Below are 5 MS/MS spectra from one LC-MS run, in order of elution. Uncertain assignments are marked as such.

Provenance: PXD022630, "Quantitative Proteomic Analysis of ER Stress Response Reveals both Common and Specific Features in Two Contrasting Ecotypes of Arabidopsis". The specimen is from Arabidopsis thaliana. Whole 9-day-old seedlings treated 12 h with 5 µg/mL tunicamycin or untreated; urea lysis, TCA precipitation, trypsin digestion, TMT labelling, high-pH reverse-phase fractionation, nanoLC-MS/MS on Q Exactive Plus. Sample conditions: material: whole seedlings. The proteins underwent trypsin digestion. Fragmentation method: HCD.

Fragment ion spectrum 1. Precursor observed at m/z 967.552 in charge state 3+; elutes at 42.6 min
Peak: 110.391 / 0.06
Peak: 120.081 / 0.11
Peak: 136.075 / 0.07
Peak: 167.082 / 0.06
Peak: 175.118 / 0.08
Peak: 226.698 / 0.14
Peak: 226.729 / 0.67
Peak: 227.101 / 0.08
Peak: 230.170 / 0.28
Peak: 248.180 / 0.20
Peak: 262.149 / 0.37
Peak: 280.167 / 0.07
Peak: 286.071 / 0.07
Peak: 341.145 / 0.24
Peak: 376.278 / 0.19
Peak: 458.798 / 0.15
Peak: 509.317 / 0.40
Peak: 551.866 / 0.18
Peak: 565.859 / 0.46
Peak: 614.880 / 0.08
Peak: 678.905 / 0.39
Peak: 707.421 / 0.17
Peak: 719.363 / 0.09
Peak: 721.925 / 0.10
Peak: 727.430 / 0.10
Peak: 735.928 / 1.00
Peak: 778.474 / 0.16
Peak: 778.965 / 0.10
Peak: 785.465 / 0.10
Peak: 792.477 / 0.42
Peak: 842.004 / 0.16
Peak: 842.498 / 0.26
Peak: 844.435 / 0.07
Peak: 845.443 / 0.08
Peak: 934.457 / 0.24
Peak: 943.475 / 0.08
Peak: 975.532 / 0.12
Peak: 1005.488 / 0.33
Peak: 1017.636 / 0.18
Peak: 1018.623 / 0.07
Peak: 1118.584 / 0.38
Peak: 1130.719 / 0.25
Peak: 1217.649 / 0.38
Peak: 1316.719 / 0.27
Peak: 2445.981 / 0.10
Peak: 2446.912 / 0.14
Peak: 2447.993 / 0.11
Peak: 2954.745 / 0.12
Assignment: (tmt)-SK(tmt)LETLPENIVVIASQTQLDSR at M+1
How sure: firm, 99%
Labelled peaks:
  175.118 y1
  227.101 int PE
  230.170 tag ion
  262.149 y2
  341.145 int PEN
  458.798 b4++
  509.317 b5++
  565.859 b6++
  678.905 b8++
  719.363 y6
  735.928 b9++
  792.477 b10++
  842.004 b11++
  842.498 b11++ iso1
  934.457 y8
  1005.488 y9
  1017.636 b5
  1018.623 b5 iso1
  1118.584 y10
  1130.719 b6
  1217.649 y11
  1316.719 y12

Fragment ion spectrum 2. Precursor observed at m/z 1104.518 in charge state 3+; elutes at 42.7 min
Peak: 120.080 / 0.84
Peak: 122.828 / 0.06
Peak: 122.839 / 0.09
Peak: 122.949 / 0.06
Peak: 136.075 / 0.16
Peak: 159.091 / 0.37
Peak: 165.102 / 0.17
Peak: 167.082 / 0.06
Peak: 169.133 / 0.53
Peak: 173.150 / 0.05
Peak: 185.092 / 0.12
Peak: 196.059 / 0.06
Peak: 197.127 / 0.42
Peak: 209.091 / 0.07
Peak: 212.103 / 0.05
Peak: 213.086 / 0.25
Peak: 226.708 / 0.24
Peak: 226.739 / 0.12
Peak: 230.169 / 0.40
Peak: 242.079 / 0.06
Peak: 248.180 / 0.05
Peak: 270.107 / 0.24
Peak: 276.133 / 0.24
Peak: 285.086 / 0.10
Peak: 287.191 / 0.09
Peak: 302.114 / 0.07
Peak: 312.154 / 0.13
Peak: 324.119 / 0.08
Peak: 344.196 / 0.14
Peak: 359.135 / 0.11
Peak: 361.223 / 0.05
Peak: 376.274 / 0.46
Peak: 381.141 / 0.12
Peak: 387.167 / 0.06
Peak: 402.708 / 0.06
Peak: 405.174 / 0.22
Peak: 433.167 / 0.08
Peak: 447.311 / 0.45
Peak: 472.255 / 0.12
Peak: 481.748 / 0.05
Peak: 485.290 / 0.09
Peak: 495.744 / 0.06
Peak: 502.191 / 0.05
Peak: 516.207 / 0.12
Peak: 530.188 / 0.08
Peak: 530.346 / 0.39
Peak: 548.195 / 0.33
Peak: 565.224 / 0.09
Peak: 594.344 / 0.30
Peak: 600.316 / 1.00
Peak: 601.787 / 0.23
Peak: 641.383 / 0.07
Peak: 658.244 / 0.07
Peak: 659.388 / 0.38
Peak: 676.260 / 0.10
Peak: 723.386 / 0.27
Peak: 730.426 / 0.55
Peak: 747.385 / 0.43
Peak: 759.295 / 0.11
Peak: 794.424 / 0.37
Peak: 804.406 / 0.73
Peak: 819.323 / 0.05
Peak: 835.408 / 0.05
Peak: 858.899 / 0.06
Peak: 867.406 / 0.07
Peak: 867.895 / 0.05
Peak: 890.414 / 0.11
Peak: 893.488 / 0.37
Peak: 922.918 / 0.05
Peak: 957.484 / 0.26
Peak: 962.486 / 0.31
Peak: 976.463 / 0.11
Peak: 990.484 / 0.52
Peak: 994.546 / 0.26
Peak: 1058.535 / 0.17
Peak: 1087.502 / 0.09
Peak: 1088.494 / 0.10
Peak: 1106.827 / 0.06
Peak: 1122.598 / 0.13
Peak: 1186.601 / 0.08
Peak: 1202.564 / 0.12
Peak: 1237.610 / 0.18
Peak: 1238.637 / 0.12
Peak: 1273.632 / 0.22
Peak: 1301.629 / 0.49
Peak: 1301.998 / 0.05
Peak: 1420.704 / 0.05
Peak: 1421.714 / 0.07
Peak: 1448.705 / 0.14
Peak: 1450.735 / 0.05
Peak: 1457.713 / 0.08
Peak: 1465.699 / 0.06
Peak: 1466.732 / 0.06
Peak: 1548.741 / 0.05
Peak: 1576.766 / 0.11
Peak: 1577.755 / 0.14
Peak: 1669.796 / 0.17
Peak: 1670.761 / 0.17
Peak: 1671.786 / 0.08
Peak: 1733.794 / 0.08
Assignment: (tmt)-GPTDFGWDPVFQPDGYDQTYAEM(ox)AK(tmt) at M+2
How sure: firm, 98%
Labelled peaks:
  120.080 immonium F
  136.075 immonium Y
  159.091 immonium W
  169.133 int PV-CO
  185.092 int DP-CO
  197.127 int PV
  213.086 int DP
  230.169 tag ion
  270.107 int PDG
  276.133 int FQ
  287.191 b1
  302.114 int WD
  312.154 int DPV
  344.196 int PVF
  359.135 int GWD
  376.274 y1
  433.167 int PDGY
  447.311 y2
  472.255 int PVFQ
  485.290 b3
  530.346 y3-CH4SO
  548.195 int PDGYD
  594.344 y3
  600.316 b4
  659.388 y4-CH4SO
  676.260 int PDGYDQ
  723.386 y4
  730.426 y5-CH4SO
  747.385 b5
  794.424 y5
  804.406 b6
  893.488 y6-CH4SO
  922.918 y14-NH3++
  957.484 y6
  962.486 a7
  990.484 b7
  994.546 y7-CH4SO
  1058.535 y7
  1087.502 b8-H2O
  1088.494 b8-H2O iso1
  1122.598 y8-CH4SO
  1186.601 y8
  1202.564 b9
  1237.610 y9-CH4SO
  1273.632 a10
  1301.629 b10
  1420.704 a11
  1421.714 a11 iso1
  1448.705 b11
  1457.713 y11-CH4SO
  1576.766 b12
  1577.755 b12 iso1
  1669.796 y13-CH4SO
  1733.794 y13

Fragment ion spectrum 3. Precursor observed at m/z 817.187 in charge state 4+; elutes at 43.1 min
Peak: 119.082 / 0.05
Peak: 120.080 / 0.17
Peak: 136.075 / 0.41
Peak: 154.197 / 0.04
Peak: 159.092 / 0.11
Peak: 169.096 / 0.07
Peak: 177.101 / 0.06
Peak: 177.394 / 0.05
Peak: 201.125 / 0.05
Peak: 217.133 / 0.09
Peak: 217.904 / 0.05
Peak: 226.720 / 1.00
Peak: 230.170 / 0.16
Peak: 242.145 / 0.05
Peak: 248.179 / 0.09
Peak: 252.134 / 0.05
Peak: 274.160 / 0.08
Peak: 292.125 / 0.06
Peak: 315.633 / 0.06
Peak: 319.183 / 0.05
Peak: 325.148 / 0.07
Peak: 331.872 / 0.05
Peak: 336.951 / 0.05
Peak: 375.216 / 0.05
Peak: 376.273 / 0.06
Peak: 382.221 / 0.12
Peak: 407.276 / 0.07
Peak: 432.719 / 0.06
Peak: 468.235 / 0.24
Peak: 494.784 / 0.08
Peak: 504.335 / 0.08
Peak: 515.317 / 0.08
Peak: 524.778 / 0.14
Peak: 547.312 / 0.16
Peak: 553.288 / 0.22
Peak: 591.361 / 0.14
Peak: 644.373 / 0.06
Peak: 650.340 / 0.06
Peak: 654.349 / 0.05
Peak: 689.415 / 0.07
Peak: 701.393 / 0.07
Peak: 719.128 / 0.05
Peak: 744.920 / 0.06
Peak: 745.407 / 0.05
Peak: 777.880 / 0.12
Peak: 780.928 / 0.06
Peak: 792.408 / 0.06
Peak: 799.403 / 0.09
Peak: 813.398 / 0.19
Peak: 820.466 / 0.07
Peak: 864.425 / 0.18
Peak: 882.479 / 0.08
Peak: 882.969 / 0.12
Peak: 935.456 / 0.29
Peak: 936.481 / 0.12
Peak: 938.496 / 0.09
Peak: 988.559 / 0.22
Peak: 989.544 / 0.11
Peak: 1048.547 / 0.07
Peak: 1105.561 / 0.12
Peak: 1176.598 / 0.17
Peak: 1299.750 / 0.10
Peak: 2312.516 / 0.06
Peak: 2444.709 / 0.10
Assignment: (tmt)-AGEYVN(deam)AIGAYLAPSGTTPLTPATQSQK(tmt)
How sure: good, 90%
Labelled peaks:
  136.075 immonium Y
  230.170 tag ion
  242.145 int AIG
  292.125 int GAY
  376.273 y1
  494.784 y7++
  504.335 y2
  591.361 y3
  650.340 b4
  701.393 y4-H2O
  820.466 y5
  864.425 b6
  935.456 b7
  988.559 y7
  1048.547 b8
  1105.561 b9
  1176.598 b10
  1299.750 y10

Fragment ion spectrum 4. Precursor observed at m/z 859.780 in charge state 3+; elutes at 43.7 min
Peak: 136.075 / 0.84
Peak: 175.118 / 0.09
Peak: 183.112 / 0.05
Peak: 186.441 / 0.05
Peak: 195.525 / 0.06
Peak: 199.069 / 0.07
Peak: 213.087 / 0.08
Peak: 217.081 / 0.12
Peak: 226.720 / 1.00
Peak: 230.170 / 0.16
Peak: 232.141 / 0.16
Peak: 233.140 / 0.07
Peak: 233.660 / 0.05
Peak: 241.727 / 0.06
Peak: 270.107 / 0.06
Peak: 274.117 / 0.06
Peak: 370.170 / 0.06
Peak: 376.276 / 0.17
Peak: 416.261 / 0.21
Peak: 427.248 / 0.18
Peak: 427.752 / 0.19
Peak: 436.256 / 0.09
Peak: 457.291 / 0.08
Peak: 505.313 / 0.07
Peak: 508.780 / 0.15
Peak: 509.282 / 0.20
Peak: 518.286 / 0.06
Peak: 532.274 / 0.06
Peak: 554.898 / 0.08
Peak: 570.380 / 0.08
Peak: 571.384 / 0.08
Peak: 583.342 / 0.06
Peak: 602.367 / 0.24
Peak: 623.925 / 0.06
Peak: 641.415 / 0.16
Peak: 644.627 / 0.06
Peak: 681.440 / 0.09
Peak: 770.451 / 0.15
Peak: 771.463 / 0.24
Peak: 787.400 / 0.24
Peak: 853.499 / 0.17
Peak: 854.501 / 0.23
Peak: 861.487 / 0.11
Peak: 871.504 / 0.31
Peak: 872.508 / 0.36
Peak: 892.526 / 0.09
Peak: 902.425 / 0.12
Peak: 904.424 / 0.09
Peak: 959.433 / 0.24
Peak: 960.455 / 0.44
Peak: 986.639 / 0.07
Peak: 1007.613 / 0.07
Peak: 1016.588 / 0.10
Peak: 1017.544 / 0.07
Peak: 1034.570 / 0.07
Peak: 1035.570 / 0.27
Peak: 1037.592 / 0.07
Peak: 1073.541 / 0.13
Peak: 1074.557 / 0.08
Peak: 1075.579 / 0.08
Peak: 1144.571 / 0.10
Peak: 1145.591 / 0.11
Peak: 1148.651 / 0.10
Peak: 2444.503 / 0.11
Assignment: unassigned

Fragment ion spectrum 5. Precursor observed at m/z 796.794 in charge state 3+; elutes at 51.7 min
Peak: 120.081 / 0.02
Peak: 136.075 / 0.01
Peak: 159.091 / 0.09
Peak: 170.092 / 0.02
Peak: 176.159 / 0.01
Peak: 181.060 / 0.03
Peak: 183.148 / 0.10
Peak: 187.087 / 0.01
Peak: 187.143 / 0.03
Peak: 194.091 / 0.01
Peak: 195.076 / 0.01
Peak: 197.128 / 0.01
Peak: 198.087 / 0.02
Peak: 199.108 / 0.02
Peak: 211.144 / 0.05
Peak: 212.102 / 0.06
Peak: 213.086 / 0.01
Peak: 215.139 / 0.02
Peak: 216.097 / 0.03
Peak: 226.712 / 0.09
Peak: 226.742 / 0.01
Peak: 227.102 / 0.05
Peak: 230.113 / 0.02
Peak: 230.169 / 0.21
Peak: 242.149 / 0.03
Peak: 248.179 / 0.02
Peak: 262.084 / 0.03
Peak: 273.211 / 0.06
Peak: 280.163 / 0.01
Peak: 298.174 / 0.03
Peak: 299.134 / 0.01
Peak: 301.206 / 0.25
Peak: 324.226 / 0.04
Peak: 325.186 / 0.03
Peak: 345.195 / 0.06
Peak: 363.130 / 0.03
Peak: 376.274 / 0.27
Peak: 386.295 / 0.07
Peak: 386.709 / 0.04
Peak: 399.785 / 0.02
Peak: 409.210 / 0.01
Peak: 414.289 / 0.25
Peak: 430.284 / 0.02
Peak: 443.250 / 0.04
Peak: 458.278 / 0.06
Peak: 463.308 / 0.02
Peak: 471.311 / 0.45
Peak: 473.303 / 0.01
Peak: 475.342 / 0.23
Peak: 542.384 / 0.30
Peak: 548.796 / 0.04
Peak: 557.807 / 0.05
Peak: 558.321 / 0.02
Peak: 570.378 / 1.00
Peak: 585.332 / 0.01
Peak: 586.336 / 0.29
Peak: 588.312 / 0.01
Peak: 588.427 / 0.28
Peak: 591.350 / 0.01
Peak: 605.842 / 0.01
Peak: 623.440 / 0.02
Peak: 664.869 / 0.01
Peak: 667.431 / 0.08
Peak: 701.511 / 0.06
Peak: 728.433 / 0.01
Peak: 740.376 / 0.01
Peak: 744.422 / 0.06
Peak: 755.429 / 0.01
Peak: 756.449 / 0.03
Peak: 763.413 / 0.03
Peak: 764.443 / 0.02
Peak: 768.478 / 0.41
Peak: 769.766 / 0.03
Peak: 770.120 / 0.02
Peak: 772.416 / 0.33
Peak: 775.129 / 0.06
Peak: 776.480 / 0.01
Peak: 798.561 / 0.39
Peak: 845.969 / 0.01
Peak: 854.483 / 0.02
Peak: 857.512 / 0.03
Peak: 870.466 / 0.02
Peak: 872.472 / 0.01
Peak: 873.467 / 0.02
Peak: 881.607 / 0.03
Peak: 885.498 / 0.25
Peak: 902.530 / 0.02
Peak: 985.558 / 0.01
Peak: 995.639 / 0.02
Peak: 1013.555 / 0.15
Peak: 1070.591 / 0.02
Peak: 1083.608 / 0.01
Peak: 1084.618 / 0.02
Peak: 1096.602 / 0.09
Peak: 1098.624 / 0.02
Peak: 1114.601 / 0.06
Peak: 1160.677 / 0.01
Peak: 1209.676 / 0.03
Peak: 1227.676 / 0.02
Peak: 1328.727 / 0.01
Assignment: (tmt)-DIQWLQTITNM(ox)PILVK(tmt) at M+1
How sure: firm, 99%
Labelled peaks:
  159.091 immonium W
  230.169 tag ion
  324.226 int PIL
  345.195 b1
  363.130 int TNM(ox)
  376.274 y1
  399.785 y5++
  430.284 a2
  458.278 b2
  473.303 y6++
  475.342 y2
  586.336 b3
  588.427 y3
  701.511 y4
  744.422 a4
  772.416 b4
  775.129 prec-CH4SO+++
  798.561 y5
  857.512 a5
  881.607 y6-CH4SO
  885.498 b5
  985.558 a6
  995.639 y7-CH4SO
  1013.555 b6
  1096.602 b7-H2O
  1114.601 b7
  1160.677 y8
  1209.676 b8-H2O
  1227.676 b8
  1328.727 b9